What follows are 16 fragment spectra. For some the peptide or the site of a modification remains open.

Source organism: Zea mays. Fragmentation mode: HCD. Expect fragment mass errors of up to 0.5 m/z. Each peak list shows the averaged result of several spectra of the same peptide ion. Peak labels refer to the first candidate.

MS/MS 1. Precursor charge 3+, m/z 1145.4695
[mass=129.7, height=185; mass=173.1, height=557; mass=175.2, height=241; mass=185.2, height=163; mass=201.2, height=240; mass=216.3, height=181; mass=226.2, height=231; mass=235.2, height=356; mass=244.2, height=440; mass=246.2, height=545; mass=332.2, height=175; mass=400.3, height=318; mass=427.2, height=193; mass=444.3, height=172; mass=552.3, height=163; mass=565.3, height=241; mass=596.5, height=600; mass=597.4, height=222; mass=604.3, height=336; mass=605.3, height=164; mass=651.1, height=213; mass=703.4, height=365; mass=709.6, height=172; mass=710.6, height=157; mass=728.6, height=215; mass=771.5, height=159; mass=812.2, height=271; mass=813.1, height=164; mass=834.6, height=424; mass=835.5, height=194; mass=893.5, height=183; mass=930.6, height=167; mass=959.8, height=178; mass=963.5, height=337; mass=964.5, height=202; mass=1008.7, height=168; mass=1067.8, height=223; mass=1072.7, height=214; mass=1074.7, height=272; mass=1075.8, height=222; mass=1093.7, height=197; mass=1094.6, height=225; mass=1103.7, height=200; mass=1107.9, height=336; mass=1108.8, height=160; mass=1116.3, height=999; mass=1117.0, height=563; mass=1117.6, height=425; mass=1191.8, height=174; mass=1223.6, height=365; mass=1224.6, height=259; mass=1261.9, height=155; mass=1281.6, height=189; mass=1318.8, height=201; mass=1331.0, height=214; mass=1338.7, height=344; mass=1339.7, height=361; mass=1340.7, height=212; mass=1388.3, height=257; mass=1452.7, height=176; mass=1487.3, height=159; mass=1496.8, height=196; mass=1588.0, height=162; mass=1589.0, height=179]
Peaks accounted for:
- 175.2: y1
- 246.2: y2
- 604.3: y5
- 703.4: y6
- 834.6: y7
- 963.5: y8
- 1094.6: y9
- 1223.6: y10
- 1338.7: y11
- 1067.8: y18++
- 1116.3: y19++
- 1331.0: y23++
- 1388.3: y24++
- 1452.7: y25++
- 201.2: b2
- 444.3: b4
- 651.1: b12++
- 1487.3: y26-H2O++
- 427.2: b4-NH3
- 173.1: a2
- 605.3: y5 13C
- 835.5: y7 13C
- 964.5: y8 13C
- 1224.6: y10 13C
- 1339.7: y11 13C
Top candidate: SLNESEDVDVDPHAMDN[Deamidated]NIDEMEMVNEDAR
Reliability: uncertain
Close rivals: SLNESEDVDVDPHAMDNN[Deamidated]IDEMEMVNEDAR (uncertain)
The fragments leave the site open.

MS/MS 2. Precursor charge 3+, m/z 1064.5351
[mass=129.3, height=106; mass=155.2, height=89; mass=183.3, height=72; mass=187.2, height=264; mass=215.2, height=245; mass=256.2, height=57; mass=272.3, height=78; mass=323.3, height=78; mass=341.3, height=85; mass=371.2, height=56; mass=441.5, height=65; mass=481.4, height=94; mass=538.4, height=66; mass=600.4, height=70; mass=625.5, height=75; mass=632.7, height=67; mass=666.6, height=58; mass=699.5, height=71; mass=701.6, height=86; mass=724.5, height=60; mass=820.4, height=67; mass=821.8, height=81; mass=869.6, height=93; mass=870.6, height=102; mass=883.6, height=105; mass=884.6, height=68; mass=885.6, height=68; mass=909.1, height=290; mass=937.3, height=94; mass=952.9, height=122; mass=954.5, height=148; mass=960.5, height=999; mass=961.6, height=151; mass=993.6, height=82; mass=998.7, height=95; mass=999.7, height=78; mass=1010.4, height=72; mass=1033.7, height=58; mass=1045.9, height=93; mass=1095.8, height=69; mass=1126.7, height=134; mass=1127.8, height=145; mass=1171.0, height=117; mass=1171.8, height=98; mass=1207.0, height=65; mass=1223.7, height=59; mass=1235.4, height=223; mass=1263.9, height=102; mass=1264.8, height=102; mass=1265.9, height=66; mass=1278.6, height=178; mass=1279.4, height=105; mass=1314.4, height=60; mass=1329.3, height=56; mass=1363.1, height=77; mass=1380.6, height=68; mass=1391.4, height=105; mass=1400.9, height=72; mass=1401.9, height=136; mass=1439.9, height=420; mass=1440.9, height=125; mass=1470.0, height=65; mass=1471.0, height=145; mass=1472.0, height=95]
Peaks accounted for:
- 272.3: y2
- 600.4: y5
- 699.5: y6
- 883.6: y8
- 998.7: y9
- 1264.8: y11
- 1401.9: y12
- 701.6: y12++
- 952.9: y16++
- 1045.9: y18++
- 1171.0: y20++
- 1207.0: y21++
- 1235.4: y22++
- 1278.6: y23++
- 1314.4: y24++
- 1363.1: y25++
- 909.1: y25+++
- 1391.4: y26++
- 1439.9: y27++
- 960.5: y27+++
- 993.6: y28+++
- 215.2: b2
- 187.2: a2
- 1127.8: y10 or y19++
- 884.6: y8 13C
- 1265.9: y11 13C
Top candidate: TLVPGPASGASYADYVLQHHQ[Deamidated]DALVAAWPR
Reliability: uncertain
Close rivals: TLVPGPASGASYADYVLQ[Deamidated]HHQDALVAAWPR (outside chance)
The fragments leave the site open.

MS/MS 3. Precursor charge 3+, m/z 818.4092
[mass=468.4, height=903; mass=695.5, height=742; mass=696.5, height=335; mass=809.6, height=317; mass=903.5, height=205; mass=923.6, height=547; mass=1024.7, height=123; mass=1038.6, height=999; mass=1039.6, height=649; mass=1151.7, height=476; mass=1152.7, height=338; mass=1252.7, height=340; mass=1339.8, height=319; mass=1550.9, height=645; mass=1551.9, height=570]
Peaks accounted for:
- 468.4: y4
- 695.5: y6
- 923.6: y8
- 1038.6: y9
- 1151.7: y10
- 1252.7: y11
- 1339.8: y12
- 1550.9: y14
- 903.5: b7
- 696.5: y6 13C
- 1039.6: y9 13C
- 1152.7: y10 13C
- 1551.9: y14 13C
Top candidate: VIELDM[Oxidation]WPNSTIDDINIVHGR
Reliability: favoured
Close rivals: VIELDMW[Oxidation]PNSTIDDINIVHGR (outside chance)
The fragments leave the site open.

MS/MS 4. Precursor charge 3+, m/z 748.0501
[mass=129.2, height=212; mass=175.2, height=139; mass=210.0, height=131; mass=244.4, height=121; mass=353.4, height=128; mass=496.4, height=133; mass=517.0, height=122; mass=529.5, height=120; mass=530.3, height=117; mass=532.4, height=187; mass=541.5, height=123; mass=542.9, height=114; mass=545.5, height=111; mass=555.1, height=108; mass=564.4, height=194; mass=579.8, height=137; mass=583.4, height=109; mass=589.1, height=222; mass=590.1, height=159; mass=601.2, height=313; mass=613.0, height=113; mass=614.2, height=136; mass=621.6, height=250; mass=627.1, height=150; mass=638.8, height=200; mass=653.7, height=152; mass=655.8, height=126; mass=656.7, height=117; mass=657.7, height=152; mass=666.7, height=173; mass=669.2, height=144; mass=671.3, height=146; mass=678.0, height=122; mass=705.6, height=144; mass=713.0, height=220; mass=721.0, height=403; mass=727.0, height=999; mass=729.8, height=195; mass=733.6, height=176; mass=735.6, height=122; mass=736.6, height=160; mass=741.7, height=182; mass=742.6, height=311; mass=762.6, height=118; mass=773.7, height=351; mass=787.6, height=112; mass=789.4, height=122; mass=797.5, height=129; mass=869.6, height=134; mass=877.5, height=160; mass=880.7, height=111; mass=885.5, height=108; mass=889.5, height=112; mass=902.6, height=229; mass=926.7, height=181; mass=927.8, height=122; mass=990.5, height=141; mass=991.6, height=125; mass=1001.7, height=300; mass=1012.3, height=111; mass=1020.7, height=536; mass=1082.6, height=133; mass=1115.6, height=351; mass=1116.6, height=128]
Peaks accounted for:
- 175.2: y1
- 773.7: y8
- 902.6: y9
- 1001.7: y10
- 1115.6: y11
- 627.1: y12++
- 713.0: y14++
- 705.6: b7
- 353.4: b7++
- 889.5: b9
- 564.4: b11++
- 621.6: b12++
- 735.6: b14++
- 666.7: b20+++
- 129.2: a1
- 671.3: b13++ or y20-H2O+++
- 1116.6: y11 13C
Top candidate: RGSASVM[Oxidation]LATHNVESGQLAAAR
Reliability: probable
Formula: C91H156N32O32S; Backbone bonds with an ion: 10 of 21; Order not shown by the fragments: R1-M7, S15-A20

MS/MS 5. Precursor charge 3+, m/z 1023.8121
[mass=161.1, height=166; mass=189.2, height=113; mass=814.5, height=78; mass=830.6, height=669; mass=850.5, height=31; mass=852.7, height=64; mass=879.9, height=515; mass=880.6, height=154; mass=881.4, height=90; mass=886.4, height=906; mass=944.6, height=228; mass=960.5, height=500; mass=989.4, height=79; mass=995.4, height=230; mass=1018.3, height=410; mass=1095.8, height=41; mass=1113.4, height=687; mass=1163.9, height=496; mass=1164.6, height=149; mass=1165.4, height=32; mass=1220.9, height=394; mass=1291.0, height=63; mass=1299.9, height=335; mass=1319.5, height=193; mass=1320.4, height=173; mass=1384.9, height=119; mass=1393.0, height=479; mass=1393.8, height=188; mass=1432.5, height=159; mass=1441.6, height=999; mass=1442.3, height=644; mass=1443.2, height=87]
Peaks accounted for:
- 879.9: y17++
- 1113.4: y21++
- 1163.9: y22++
- 1220.9: y23++
- 814.5: y23+++
- 1299.9: y25++
- 1393.0: y27++
- 1441.6: y28++
- 189.2: b2
- 1095.8: y10-NH3
- 989.4: y29-NH3+++
- 161.1: a2
- 1319.5: y26-H2O++ or y26-NH3++
- 1432.5: y28-H2O++ or y28-NH3++
Top candidate: STPEGGTNTSHDQGQQSSTGAEGSQVPLRR
Reliability: probable
Formula: C121H197N43O51; Backbone bonds with an ion: 7 of 29; Order not shown by the fragments: S1-T2, E4-G5, G6-T7, S10-Q13, G14-R30

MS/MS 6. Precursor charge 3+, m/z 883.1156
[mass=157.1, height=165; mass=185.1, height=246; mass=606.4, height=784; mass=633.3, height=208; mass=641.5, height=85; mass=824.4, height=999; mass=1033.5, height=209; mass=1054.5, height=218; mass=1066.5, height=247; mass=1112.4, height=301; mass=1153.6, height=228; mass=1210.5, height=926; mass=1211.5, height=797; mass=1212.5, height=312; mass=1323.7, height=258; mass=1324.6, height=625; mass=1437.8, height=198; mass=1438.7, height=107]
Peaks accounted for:
- 824.4: y7
- 1066.5: y9
- 1153.6: y10
- 1210.5: y11
- 1323.7: y12
- 185.1: b2
- 1112.4: b11
- 606.4: b12++
- 1324.6: b13
- 1437.8: b14
- 157.1: a2
- 1438.7: b14 13C
Top candidate: SPDGGKPEQTDVLIGSNQPDTVHKK
Reliability: probable
Formula: C112H183N33O41; Backbone bonds with an ion: 8 of 24; Order not shown by the fragments: S1-P2, D3-D11, N17-Q18, P19-K25

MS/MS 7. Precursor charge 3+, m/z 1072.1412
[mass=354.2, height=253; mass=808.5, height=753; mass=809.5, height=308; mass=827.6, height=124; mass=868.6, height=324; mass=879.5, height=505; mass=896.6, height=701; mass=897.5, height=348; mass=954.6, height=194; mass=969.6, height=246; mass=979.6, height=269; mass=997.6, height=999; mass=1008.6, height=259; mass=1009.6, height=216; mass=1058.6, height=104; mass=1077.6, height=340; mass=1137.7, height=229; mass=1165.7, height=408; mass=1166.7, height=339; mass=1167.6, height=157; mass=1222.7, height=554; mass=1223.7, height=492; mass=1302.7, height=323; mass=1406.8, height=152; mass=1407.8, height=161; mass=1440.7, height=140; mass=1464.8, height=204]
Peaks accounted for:
- 808.5: y7
- 879.5: y8
- 1008.6: y9
- 896.6: b8
- 997.6: b9
- 1165.7: b11
- 1222.7: b12
- 1406.8: b14
- 827.6: y15-H3PO4++
- 979.6: b9-H2O
- 868.6: a8
- 969.6: a9
- 1137.7: a11
- 1077.6: y10-H2O or b10-NH3
- 1302.7: y12-H2O or b13-NH3
- 809.5: y7 13C
- 897.5: b8 13C
- 1166.7: b11 13C
- 1407.8: b14 13C
Top candidate: TDVDRPVITPAGPSGPS[Phospho]S[Phospho]PQSEAGESNVFR
Reliability: outside chance
Close rivals: TDVDRPVITPAGPS[Phospho]GPSS[Phospho]PQSEAGESNVFR (outside chance); TDVDRPVITPAGPSGPSS[Phospho]PQS[Phospho]EAGESNVFR (outside chance); TDVDRPVITPAGPS[Phospho]GPS[Phospho]SPQSEAGESNVFR (outside chance)
The fragments leave the site open.

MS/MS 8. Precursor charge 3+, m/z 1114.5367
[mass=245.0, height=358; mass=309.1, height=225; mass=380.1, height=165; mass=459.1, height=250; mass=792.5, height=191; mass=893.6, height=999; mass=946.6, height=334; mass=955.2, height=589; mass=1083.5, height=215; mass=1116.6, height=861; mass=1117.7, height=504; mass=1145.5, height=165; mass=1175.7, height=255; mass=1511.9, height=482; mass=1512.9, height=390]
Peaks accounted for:
- 1116.6: y10
- 1511.9: y15
- 955.2: y20++
- 1175.7: y24++
- 380.1: y3-NH3
- 245.0: a2
- 459.1: a4
- 1117.7: y10 13C
- 1512.9: y15 13C
Top candidate: [Acetyl]-TEDVQM[Oxidation]N[Deamidated]DSEPQPAASAPAVGAPALSTLHHLK
Reliability: outside chance
Close rivals: [Acetyl]-TEDVQ[Deamidated]M[Oxidation]NDSEPQPAASAPAVGAPALSTLHHLK (outside chance); [Acetyl]-TEDVQM[Oxidation]NDSEPQ[Deamidated]PAASAPAVGAPALSTLHHLK (outside chance)
The fragments leave the site open.

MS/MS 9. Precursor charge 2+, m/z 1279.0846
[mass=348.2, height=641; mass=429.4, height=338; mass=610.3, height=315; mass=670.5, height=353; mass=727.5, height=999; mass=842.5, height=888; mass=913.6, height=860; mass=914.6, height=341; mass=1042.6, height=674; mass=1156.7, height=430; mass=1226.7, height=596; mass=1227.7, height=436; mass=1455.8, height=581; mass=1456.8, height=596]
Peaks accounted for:
- 429.4: y4
- 670.5: y6
- 727.5: y7
- 842.5: y8
- 913.6: y9
- 1042.6: y10
- 1226.7: y12
- 1455.8: y14
- 348.2: b3
- 610.3: b5
- 914.6: y9 13C
- 1227.7: y12 13C
- 1456.8: y14 13C
Top candidate: TMDMMYTDITQALEAN[Deamidated]GIQANPK
Reliability: probable
Formula: C107H173N27O39S3; Backbone bonds with an ion: 10 of 22; Order not shown by the fragments: T1-D3, Y6-I9, T10-Q11, A12-L13, I18-Q19, A20-K23

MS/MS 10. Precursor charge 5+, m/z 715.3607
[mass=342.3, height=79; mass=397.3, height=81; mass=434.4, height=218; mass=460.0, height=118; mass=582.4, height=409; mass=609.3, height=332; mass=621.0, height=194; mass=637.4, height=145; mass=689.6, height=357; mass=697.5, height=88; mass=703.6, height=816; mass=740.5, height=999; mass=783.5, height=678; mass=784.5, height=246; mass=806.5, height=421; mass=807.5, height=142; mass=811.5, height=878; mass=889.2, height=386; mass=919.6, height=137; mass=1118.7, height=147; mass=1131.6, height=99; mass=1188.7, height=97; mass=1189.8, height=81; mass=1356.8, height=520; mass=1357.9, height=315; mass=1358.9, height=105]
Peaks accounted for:
- 434.4: y4
- 806.5: y8
- 919.6: y9
- 1188.7: y12
- 1356.8: y14
- 889.2: y25+++
- 582.4: b6
- 342.3: b7++
- 740.5: b8
- 811.5: b9
- 783.5: a9
- 397.3: b4-NH3 or b9-H2O++
- 807.5: y8 13C
- 1189.8: y12 13C
- 1357.9: y14 13C
Top candidate: RGEAPATGAPPTPQ[Deamidated]AHHQHHHPAAPTIAVSDSSLK
Reliability: uncertain
Close rivals: RGEAPATGAPPTPQAHHQ[Deamidated]HHHPAAPTIAVSDSSLK (uncertain)
The fragments leave the site open.

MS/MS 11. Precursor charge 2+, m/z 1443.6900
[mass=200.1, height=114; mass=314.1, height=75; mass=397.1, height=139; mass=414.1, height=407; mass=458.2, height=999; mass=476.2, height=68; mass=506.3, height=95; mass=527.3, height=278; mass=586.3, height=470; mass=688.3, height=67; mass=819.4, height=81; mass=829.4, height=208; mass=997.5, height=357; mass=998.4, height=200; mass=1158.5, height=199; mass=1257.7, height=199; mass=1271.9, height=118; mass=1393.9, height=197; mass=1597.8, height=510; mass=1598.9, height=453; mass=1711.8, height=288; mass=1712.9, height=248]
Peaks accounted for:
- 458.2: y4
- 586.3: y5
- 829.4: y7
- 997.5: y9
- 1597.8: y14
- 414.1: b4
- 527.3: b5
- 819.4: b7
- 397.1: b4-NH3
- 1158.5: b10-NH3
- 1711.8: y15 or b15-H2O
- 998.4: y9 13C
- 1598.9: y14 13C
Top candidate: TLQALQ[Deamidated]YVQENPDEVC[Carbamidomethyl]PAGWKPGER
Reliability: uncertain
Close rivals: TLQALQYVQ[Deamidated]ENPDEVC[Carbamidomethyl]PAGWKPGER (outside chance); TLQALQYVQEN[Deamidated]PDEVC[Carbamidomethyl]PAGWKPGER (outside chance)
The fragments leave the site open.

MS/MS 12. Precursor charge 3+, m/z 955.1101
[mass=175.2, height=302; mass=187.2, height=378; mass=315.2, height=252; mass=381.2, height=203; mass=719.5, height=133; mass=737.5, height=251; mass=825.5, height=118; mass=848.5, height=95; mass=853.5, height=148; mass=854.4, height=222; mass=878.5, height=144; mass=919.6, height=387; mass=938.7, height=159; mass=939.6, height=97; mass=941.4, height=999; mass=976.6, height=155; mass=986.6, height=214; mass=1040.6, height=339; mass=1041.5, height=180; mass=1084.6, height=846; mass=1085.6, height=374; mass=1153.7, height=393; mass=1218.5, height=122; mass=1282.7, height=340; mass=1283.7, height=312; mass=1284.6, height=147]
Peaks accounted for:
- 854.4: y7
- 941.4: y8
- 1040.6: y9
- 1153.7: y10
- 1282.7: y11
- 737.5: b7
- 1084.6: b10
- 187.2: y2-NH3
- 315.2: y3-H2O
- 719.5: b7-H2O
- 919.6: b9-H2O
- 1041.5: y9 13C
- 1085.6: b10 13C
- 1283.7: y11 13C
Top candidate: VHQTGDVSLM[Oxidation]PDVSVELVSNM[Oxidation]MEEGK
Reliability: uncertain
Close rivals: VHQTGDVSLM[Oxidation]PDVSVELVSNMM[Oxidation]EEGK (uncertain)
The fragments leave the site open.

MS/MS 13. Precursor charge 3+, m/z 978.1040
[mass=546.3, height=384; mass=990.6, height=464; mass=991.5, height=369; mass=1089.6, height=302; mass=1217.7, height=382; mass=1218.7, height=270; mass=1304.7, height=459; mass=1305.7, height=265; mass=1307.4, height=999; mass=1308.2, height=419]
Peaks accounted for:
- 546.3: y6
- 990.6: y10
- 1089.6: y11
- 1217.7: y13
- 1304.7: y14
- 1307.4: y27++
- 991.5: y10 13C
- 1218.7: y13 13C
- 1305.7: y14 13C
Top candidate: STMPSDDQGSNVQSGHSGAVTDVEVGGASR
Reliability: uncertain

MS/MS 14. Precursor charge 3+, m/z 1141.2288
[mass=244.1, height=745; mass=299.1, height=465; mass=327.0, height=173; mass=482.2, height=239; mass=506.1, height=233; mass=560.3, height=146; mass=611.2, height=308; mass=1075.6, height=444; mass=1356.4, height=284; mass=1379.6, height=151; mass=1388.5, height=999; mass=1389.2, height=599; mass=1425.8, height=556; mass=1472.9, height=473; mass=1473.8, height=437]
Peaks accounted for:
- 244.1: y2
- 1075.6: y9
- 1472.9: y13
- 611.2: y17+++
- 1388.5: y25++ or b26++
- 1473.8: y13 13C
Top candidate: TEDN[Deamidated]SVYSADYVM[Oxidation]VSASLGVLQSDLIQFKPK
Reliability: outside chance
Close rivals: TEDNSVYSADYVM[Oxidation]VSASLGVLQ[Deamidated]SDLIQFKPK (outside chance)
The fragments leave the site open.

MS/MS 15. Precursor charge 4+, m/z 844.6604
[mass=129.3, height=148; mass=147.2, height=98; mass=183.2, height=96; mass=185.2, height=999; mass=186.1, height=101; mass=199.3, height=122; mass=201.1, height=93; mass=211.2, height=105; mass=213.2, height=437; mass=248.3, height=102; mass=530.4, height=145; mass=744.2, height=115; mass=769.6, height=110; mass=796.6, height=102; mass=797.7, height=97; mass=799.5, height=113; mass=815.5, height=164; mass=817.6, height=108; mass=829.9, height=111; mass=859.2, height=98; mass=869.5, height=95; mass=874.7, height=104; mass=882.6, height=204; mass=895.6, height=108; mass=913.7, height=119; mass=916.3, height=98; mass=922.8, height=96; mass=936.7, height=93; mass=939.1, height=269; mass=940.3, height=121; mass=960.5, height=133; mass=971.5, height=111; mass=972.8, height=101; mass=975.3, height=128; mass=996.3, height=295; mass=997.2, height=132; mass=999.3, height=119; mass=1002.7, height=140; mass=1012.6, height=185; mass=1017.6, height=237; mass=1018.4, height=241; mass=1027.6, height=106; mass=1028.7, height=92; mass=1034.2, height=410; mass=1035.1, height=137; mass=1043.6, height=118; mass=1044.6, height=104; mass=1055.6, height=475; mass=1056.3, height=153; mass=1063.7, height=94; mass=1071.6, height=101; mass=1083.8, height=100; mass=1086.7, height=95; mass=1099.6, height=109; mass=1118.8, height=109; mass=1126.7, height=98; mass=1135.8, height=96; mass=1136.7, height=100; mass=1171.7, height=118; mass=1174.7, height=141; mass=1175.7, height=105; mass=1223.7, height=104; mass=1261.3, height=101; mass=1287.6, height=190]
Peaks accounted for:
- 147.2: y1
- 248.3: y2
- 815.5: y7
- 1043.6: y9
- 1174.7: y10
- 1287.6: y11
- 769.6: y13++
- 1083.8: y19++
- 922.8: y24+++
- 213.2: b2
- 869.5: b16++
- 185.2: a2
- 960.5: y25+++ or b26-H2O+++
- 1175.7: y10 13C
Top candidate: VIIGDIM[Oxidation]IDHSGPMLETHLLMDIGMM[Oxidation]TMTK
Reliability: outside chance
Close rivals: VIIGDIM[Oxidation]IDHSGPMLETHLLMDIGM[Oxidation]MTMTK (outside chance); VIIGDIM[Oxidation]IDHSGPMLETHLLMDIGMMTM[Oxidation]TK (outside chance); VIIGDIMIDHSGPM[Oxidation]LETHLLMDIGMM[Oxidation]TMTK (outside chance)
The fragments leave the site open.

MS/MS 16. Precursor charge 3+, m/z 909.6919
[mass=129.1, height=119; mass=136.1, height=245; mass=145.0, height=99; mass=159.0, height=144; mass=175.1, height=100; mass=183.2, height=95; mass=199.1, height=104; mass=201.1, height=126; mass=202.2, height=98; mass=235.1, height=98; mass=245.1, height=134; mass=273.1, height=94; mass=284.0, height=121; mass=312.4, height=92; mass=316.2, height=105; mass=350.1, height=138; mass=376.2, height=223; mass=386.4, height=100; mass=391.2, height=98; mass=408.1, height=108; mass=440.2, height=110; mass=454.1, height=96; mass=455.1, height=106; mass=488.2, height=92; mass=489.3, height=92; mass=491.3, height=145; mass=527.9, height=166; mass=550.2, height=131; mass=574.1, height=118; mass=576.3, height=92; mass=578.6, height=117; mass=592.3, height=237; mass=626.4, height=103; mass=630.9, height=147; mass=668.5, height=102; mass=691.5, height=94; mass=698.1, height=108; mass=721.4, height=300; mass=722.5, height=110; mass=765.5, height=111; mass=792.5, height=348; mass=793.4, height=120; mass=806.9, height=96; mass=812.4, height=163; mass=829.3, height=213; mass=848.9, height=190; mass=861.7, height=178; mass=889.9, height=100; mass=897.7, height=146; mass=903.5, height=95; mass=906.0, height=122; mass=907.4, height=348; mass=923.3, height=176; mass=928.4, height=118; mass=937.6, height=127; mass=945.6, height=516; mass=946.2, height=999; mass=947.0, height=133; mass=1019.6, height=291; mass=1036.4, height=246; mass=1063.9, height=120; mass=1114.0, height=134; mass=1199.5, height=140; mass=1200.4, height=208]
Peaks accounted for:
- 175.1: y1
- 376.2: y3
- 491.3: y4
- 592.3: y5
- 721.4: y6
- 792.5: y7
- 907.4: y8
- 1036.4: y9
- 235.1: b2
- 350.1: b3
- 550.2: b5
- 245.1: y2-NH3
- 691.5: b13-H2O++
- 1019.6: b19-H3PO4++
- 829.3: b8-H3PO4 or y14++
- 1199.5: y10 or b11
- 136.1: imm(Y)
- 722.5: y6 13C
- 793.4: y7 13C
Top candidate: SM[Oxidation]DAES[Phospho]PISGQISEYEDAETDNSR
Reliability: uncertain
Close rivals: SM[Oxidation]DAESPISGQIS[Phospho]EYEDAETDNSR (outside chance); SM[Oxidation]DAESPIS[Phospho]GQISEYEDAETDNSR (outside chance)
The fragments leave the site open.